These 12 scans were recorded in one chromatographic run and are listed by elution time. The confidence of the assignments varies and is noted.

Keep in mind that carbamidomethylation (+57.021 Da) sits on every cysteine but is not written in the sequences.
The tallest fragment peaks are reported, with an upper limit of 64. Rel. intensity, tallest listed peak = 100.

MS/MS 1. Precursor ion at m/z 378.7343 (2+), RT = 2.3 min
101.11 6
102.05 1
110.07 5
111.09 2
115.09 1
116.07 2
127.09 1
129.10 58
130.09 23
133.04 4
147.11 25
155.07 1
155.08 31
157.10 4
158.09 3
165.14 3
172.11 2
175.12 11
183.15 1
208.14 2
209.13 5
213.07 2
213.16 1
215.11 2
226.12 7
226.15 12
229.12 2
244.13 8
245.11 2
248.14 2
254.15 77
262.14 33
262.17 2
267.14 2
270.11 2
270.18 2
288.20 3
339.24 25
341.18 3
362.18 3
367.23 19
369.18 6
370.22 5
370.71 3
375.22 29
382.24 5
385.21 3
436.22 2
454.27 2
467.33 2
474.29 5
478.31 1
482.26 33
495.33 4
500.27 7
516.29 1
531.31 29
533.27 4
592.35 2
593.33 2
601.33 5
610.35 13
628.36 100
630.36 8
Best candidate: KPGVIDK
Posterior probability: 99%
Alternative assignments: nothing close
Modifications: none; Theoretical neutral mass: 755.4541 Da
Matched peaks:
m/z 101.11: a1
m/z 127.09: internal PG-CO
m/z 129.10: y1-H2O
m/z 130.09: y1-NH3
m/z 147.11: y1
m/z 155.08: internal PG
m/z 157.10: internal GV
m/z 208.14: b2-H2O
m/z 209.13: b2-NH3
m/z 213.16: internal VI
m/z 226.15: b2
m/z 229.12: internal ID
m/z 244.13: y2-H2O
m/z 245.11: y2-NH3
m/z 254.15: internal PGV
m/z 262.14: y2
m/z 270.18: internal GVI
m/z 367.23: internal PGVI
m/z 370.22: prec-NH3 2+
m/z 375.22: y3
m/z 382.24: b4
m/z 385.21: internal GVID
m/z 467.33: a5
m/z 474.29: y4
m/z 478.31: b5-NH3
m/z 482.26: internal PGVID
m/z 495.33: b5
m/z 531.31: y5
m/z 592.35: b6-H2O
m/z 593.33: b6-NH3
m/z 610.35: b6
m/z 628.36: y6

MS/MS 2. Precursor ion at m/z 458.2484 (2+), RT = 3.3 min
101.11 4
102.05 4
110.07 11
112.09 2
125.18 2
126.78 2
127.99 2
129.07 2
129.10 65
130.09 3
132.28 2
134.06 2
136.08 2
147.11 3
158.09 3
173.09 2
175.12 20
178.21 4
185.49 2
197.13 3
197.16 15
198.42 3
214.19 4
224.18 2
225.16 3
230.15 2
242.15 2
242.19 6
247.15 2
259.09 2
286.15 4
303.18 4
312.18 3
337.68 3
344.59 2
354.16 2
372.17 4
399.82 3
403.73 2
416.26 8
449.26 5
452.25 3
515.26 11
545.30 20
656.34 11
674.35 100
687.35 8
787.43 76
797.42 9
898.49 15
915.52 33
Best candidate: QLEEIQR
Posterior probability: 30%
Alternative assignments: QIEELQR - 30%; QLEELQR - 30%
These differ only by I and L, which have the same mass.
Matched peaks (first sequence):
m/z 102.05: imm(E)
m/z 112.09: imm(R-NH3)
m/z 158.09: y1-NH3
m/z 175.12: y1
m/z 242.15: b2
m/z 286.15: y2-NH3
m/z 303.18: y2
m/z 416.26: y3
m/z 545.30: y4
m/z 656.34: y5-H2O
m/z 674.35: y5
m/z 787.43: y6

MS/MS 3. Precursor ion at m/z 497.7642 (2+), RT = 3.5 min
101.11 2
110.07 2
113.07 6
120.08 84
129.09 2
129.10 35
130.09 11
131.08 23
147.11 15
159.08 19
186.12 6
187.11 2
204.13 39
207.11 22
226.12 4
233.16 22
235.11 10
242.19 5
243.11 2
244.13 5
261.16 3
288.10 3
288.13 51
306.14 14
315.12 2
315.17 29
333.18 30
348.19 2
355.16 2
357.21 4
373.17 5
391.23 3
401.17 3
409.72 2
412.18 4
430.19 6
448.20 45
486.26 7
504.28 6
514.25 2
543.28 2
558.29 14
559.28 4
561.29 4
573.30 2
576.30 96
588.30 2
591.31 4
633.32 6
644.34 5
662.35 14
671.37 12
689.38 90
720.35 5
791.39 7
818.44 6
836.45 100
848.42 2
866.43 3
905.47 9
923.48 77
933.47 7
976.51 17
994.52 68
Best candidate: ASFIKDEGK
Posterior probability: 99%
Alternative assignments: nothing close
Modifications: none; Theoretical neutral mass: 993.5131 Da
Matched peaks:
m/z 101.11: imm(K)
m/z 120.08: imm(F)
m/z 129.10: y1-H2O
m/z 130.09: y1-NH3
m/z 131.08: a2
m/z 147.11: y1
m/z 159.08: b2
m/z 186.12: y2-H2O
m/z 187.11: y2-NH3
m/z 204.13: y2
m/z 207.11: internal SF-CO
m/z 233.16: internal FI-CO
m/z 235.11: internal SF
m/z 242.19: internal IK
m/z 244.13: internal KD
m/z 261.16: internal FI
m/z 288.13: b3-H2O
m/z 306.14: b3
m/z 315.17: y3-H2O
m/z 333.18: y3
m/z 348.19: internal SFI
m/z 355.16: internal KDE-H2O
m/z 357.21: internal IKD
m/z 373.17: internal KDE
m/z 430.19: y4-H2O
m/z 448.20: y4
m/z 486.26: internal IKDE
m/z 504.28: internal FIKD
m/z 558.29: y5-H2O
m/z 576.30: y5
m/z 644.34: b6-H2O
m/z 662.35: b6
m/z 671.37: y6-H2O
m/z 689.38: y6
m/z 791.39: b7
m/z 818.44: y7-H2O
m/z 836.45: y7
m/z 848.42: b8
m/z 905.47: y8-H2O
m/z 923.48: y8
m/z 994.52: prec

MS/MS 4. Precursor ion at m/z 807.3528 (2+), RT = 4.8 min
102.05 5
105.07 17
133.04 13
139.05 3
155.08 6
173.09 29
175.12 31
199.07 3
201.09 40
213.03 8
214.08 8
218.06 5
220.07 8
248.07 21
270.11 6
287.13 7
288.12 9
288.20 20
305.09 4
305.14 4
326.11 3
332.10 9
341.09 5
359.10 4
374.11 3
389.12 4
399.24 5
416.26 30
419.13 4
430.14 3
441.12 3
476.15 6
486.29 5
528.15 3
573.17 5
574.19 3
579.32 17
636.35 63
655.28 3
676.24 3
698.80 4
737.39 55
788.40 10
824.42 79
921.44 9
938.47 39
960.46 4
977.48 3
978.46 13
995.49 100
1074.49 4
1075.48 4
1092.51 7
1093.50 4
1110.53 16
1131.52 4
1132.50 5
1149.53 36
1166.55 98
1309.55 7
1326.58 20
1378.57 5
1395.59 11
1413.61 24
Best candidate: AESCGNGNSTGYQIR
Posterior probability: 99%
Alternative assignments: nothing close
Modifications: only the fixed ones; Theoretical neutral mass: 1612.6900 Da
Matched peaks:
m/z 102.05: imm(E)
m/z 133.04: imm(C(cam))
m/z 173.09: a2
m/z 175.12: y1
m/z 201.09: b2
m/z 218.06: internal CG
m/z 220.07: internal SC-CO
m/z 248.07: internal SC
m/z 270.11: b3-H2O
m/z 288.12: b3
m/z 288.20: y2
m/z 305.09: internal SCG
m/z 332.10: internal CGN
m/z 389.12: internal CGNG
m/z 399.24: y3-NH3
m/z 416.26: y3
m/z 419.13: internal SCGN
m/z 430.14: b4-H2O
m/z 579.32: y4
m/z 636.35: y5
m/z 655.28: y12-NH3 2+
m/z 676.24: b7
m/z 698.80: y13-NH3 2+
m/z 737.39: y6
m/z 824.42: y7
m/z 921.44: y8-NH3
m/z 938.47: y8
m/z 977.48: y9-H2O
m/z 978.46: y9-NH3
m/z 995.49: y9
m/z 1092.51: y10-NH3
m/z 1149.53: y11-NH3
m/z 1166.55: y11
m/z 1309.55: y12-NH3
m/z 1326.58: y12
m/z 1395.59: y13-H2O
m/z 1413.61: y13

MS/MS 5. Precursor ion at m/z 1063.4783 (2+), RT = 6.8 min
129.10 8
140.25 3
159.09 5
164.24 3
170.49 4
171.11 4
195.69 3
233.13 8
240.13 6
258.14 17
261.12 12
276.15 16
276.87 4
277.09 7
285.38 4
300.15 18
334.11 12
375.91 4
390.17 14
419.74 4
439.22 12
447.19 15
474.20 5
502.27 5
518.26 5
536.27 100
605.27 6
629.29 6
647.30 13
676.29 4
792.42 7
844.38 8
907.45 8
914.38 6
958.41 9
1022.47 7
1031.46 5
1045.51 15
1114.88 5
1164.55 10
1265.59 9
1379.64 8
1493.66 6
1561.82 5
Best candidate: LGEM[+15.9949]WNNTAADDKQPYEK
Posterior probability: 99%
Alternative assignments: nothing close
Modifications: oxidation on M4; Theoretical neutral mass: 2124.9422 Da
Matched peaks:
m/z 129.10: y1-H2O
m/z 159.09: imm(W)
m/z 171.11: b2
m/z 233.13: internal PY-CO
m/z 258.14: y2-H2O
m/z 261.12: internal PY
m/z 276.15: y2
m/z 277.09: internal EM[+15.9949]
m/z 300.15: b3
m/z 334.11: internal GEM[+15.9949]
m/z 390.17: internal PYE
m/z 439.22: y3
m/z 447.19: b4
m/z 518.26: y4-H2O
m/z 536.27: y4
m/z 647.30: y5-NH3
m/z 792.42: y6
m/z 844.38: b15 2+
m/z 907.45: y7
m/z 1022.47: y8
m/z 1164.55: y10
m/z 1265.59: y11
m/z 1379.64: y12
m/z 1493.66: y13

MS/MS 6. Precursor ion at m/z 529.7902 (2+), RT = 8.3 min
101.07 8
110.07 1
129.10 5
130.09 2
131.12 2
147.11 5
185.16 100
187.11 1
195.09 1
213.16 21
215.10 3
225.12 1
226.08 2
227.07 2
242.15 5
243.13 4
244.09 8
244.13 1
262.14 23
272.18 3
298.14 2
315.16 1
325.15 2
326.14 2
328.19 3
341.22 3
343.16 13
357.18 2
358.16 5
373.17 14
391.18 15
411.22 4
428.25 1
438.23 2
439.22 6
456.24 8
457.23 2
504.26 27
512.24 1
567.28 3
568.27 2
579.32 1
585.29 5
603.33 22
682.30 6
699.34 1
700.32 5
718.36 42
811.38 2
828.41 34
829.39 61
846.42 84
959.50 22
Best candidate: VIQDVLEDK
Posterior probability: 99%
Alternative assignments: nothing close
Modifications: none; Theoretical neutral mass: 1057.5655 Da
Matched peaks:
m/z 101.07: imm(Q)
m/z 129.10: y1-H2O
m/z 130.09: y1-NH3
m/z 147.11: y1
m/z 185.16: a2
m/z 187.11: internal DV-CO
m/z 213.16: b2
m/z 215.10: internal DV
m/z 225.12: internal LE-H2O
m/z 242.15: internal IQ
m/z 243.13: internal LE
m/z 244.09: internal QD
m/z 244.13: y2-H2O
m/z 262.14: y2
m/z 328.19: internal DVL
m/z 341.22: b3
m/z 343.16: internal QDV
m/z 357.18: internal IQD
m/z 358.16: internal LED
m/z 373.17: y3-H2O
m/z 391.18: y3
m/z 428.25: a4
m/z 438.23: b4-H2O
m/z 439.22: b4-NH3
m/z 456.24: b4
m/z 457.23: internal DVLE
m/z 504.26: y4
m/z 603.33: y5
m/z 718.36: y6
m/z 828.41: y7-H2O
m/z 829.39: y7-NH3
m/z 846.42: y7
m/z 959.50: y8

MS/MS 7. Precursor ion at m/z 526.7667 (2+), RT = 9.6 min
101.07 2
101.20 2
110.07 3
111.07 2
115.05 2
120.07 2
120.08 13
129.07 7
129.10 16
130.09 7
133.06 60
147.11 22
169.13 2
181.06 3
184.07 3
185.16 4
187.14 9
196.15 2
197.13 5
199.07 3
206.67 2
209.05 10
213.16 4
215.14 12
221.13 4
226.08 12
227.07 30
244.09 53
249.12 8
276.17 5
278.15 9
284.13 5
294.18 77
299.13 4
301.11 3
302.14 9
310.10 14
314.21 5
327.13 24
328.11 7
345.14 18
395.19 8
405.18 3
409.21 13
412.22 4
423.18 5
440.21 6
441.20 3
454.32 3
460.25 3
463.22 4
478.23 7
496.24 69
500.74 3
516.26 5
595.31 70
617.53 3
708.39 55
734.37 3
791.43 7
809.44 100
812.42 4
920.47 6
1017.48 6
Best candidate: DQTLVSDFK
Posterior probability: 99%
Alternative assignments: nothing close
Modifications: none; Theoretical neutral mass: 1051.5186 Da
Matched peaks:
m/z 101.07: imm(Q)
m/z 120.08: imm(F)
m/z 129.10: y1-H2O
m/z 130.09: y1-NH3
m/z 147.11: y1
m/z 185.16: internal LV-CO
m/z 187.14: internal TL-CO
m/z 197.13: internal TL-H2O
m/z 213.16: internal LV
m/z 215.14: internal TL
m/z 226.08: b2-H2O
m/z 227.07: b2-NH3
m/z 244.09: b2
m/z 276.17: y2-H2O
m/z 284.13: internal VSD-H2O
m/z 294.18: y2
m/z 302.14: internal VSD
m/z 314.21: internal TLV
m/z 327.13: b3-H2O
m/z 328.11: b3-NH3
m/z 345.14: b3
m/z 409.21: y3
m/z 440.21: b4-H2O
m/z 441.20: b4-NH3
m/z 460.25: y8-H2O 2+
m/z 478.23: y4-H2O
m/z 496.24: y4
m/z 595.31: y5
m/z 708.39: y6
m/z 791.43: y7-H2O
m/z 809.44: y7
m/z 920.47: y8-NH3

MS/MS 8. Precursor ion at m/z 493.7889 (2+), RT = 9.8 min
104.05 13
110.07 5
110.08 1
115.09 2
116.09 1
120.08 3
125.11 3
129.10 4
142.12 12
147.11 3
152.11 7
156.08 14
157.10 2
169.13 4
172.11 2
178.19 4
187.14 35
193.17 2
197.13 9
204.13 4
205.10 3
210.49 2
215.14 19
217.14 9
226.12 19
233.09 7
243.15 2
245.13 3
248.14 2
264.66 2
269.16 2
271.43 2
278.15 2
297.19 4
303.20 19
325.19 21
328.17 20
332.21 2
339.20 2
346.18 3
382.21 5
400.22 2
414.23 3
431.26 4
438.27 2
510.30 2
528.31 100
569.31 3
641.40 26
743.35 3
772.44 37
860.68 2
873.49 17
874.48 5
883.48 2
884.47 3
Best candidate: LTMLPQVGK
Posterior probability: 99%
Alternative assignments: nothing close
Modifications: none; Theoretical neutral mass: 985.5630 Da
Matched peaks:
m/z 104.05: imm(M)
m/z 129.10: y1-H2O
m/z 147.11: y1
m/z 157.10: internal VG
m/z 187.14: a2
m/z 197.13: b2-H2O
m/z 204.13: y2
m/z 205.10: internal TM-CO
m/z 215.14: b2
m/z 217.14: internal ML-CO
m/z 226.12: internal PQ
m/z 233.09: internal TM
m/z 245.13: internal ML
m/z 264.66: y5 2+
m/z 303.20: y3
m/z 325.19: internal PQV
m/z 328.17: b3-H2O
m/z 339.20: internal LPQ
m/z 346.18: b3
m/z 382.21: internal PQVG
m/z 414.23: y4-NH3
m/z 431.26: y4
m/z 438.27: internal LPQV
m/z 528.31: y5
m/z 641.40: y6
m/z 772.44: y7
m/z 873.49: y8

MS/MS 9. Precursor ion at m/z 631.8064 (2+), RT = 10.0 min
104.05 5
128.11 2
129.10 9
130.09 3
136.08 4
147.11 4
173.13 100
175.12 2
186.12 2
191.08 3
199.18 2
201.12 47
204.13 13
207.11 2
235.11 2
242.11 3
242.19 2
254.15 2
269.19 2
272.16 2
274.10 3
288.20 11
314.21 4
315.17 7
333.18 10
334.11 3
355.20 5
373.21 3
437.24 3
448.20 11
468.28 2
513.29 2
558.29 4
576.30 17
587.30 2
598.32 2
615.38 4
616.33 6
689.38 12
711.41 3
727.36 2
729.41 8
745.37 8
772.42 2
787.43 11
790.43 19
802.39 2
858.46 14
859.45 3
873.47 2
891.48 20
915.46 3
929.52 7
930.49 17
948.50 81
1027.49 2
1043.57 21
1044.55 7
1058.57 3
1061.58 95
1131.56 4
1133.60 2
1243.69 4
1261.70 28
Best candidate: MSDAAGDIVDIR
Posterior probability: 90%
Alternative assignments: nothing close
Modifications: none; Theoretical neutral mass: 1261.5973 Da
Matched peaks:
m/z 104.05: imm(M)
m/z 175.12: y1
m/z 191.08: a2
m/z 288.20: y2
m/z 334.11: b3
m/z 615.38: y5
m/z 787.43: y7
m/z 858.46: y8
m/z 1027.49: y10-NH3
m/z 1131.56: y11

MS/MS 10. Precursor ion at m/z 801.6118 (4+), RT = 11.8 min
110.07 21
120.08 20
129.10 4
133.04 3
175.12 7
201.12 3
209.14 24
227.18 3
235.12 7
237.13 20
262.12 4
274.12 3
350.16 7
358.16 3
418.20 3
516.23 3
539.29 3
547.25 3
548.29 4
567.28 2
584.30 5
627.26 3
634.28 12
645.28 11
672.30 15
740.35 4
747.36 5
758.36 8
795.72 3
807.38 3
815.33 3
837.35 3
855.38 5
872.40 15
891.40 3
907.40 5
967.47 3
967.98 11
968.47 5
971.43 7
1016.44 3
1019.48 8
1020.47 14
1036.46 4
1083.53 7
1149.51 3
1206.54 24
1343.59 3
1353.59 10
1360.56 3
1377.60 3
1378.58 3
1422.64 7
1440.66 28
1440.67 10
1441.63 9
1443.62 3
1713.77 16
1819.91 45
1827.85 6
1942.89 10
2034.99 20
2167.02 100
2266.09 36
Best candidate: KEEEELNFNEDILCPHGELCISENER
Posterior probability: 99%
Alternative assignments: nothing close
Modifications: only the fixed ones; Theoretical neutral mass: 3202.4183 Da
Matched peaks:
m/z 110.07: imm(H)
m/z 120.08: imm(F)
m/z 133.04: imm(C(cam))
m/z 175.12: y1
m/z 201.12: internal IS
m/z 227.18: internal IL
m/z 235.12: internal PH
m/z 262.12: internal NF
m/z 274.12: internal LC
m/z 358.16: internal EDI
m/z 418.20: y3
m/z 516.23: b4
m/z 547.25: y4
m/z 627.26: b5-H2O
m/z 634.28: y5
m/z 645.28: b5
m/z 672.30: y11 2+
m/z 740.35: b6-H2O
m/z 747.36: y6
m/z 758.36: b6
m/z 855.38: b7-NH3
m/z 872.40: b7
m/z 907.40: y7
m/z 971.43: y16 2+
m/z 1019.48: b8
m/z 1020.47: y8
m/z 1149.51: y9
m/z 1206.54: y10
m/z 1343.59: y11
m/z 1360.56: b11-NH3
m/z 1377.60: b11
m/z 1422.64: y12-H2O
m/z 1440.66: y12
m/z 1441.63: b24-H2O 2+
m/z 1713.77: y14

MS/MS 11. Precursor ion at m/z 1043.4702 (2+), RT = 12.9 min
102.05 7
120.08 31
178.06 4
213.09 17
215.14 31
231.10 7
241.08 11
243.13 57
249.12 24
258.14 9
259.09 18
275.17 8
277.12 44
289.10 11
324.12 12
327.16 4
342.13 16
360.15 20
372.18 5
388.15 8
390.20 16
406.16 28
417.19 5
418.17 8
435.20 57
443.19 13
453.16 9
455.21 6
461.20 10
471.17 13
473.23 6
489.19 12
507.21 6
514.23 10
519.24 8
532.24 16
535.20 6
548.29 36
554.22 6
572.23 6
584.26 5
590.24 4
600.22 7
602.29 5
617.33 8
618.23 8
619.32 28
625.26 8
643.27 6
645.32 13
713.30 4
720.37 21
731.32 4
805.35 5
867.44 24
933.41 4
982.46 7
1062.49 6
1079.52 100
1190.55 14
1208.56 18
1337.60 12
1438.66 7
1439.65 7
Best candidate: LEFEETEEPDFTALCQK
Posterior probability: 99%
Alternative assignments: nothing close
Modifications: only the fixed ones; Theoretical neutral mass: 2084.9249 Da
Matched peaks:
m/z 102.05: imm(E)
m/z 120.08: imm(F)
m/z 213.09: internal PD
m/z 215.14: a2
m/z 231.10: internal ET
m/z 243.13: b2
m/z 249.12: internal FT
m/z 258.14: y2-NH3
m/z 275.17: y2
m/z 277.12: internal EF
m/z 289.10: internal CQ
m/z 324.12: internal EPD-H2O
m/z 342.13: internal EPD
m/z 388.15: internal EFE-H2O
m/z 390.20: b3
m/z 406.16: internal EFE
m/z 417.19: y3-H2O
m/z 418.17: y3-NH3
m/z 435.20: y3
m/z 461.20: internal PDFT
m/z 471.17: internal EEPD
m/z 507.21: internal FEET
m/z 519.24: b4
m/z 532.24: internal PDFTA
m/z 535.20: internal EFEE
m/z 548.29: y4
m/z 619.32: y5
m/z 645.32: internal PDFTAL
m/z 720.37: y6
m/z 731.32: b6-H2O
m/z 867.44: y7
m/z 982.46: y8
m/z 1062.49: y9-NH3
m/z 1079.52: y9
m/z 1190.55: y10-H2O
m/z 1208.56: y10
m/z 1337.60: y11

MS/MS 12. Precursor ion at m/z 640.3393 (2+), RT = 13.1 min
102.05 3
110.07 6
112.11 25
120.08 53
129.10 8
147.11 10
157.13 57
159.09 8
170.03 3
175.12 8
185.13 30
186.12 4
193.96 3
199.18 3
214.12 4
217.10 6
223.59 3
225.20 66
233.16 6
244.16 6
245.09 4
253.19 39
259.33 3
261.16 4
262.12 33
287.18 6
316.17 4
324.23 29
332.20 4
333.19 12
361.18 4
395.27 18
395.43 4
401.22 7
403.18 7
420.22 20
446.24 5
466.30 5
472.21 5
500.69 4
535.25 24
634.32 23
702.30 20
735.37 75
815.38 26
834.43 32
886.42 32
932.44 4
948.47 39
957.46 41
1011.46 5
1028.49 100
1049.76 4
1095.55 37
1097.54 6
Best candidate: ALFNVTVDSWK
Posterior probability: 99%
Alternative assignments: nothing close
Modifications: none; Theoretical neutral mass: 1278.6608 Da
Matched peaks:
m/z 120.08: imm(F)
m/z 129.10: y1-H2O
m/z 147.11: y1
m/z 157.13: a2
m/z 159.09: imm(W)
m/z 185.13: b2
m/z 186.12: internal NV-CO
m/z 214.12: internal NV
m/z 233.16: internal LF-CO
m/z 261.16: internal LF
m/z 262.12: internal FN
m/z 316.17: y2-NH3
m/z 332.20: b3
m/z 333.19: y2
m/z 403.18: internal TVDS
m/z 420.22: y3
m/z 446.24: b4
m/z 535.25: y4
m/z 634.32: y5
m/z 735.37: y6
m/z 834.43: y7
m/z 948.47: y8
m/z 1095.55: y9

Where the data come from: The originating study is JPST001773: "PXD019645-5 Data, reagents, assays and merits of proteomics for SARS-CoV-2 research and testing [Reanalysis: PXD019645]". Cell lysate digested and fractionated offline (about 48 fractions); fractions analysed by LC-MS/MS on an Orbitrap Fusion Lumos, processed with MaxQuant. Peptides were produced with trypsin as the protease. Spectra from Orbitrap Fusion Lumos.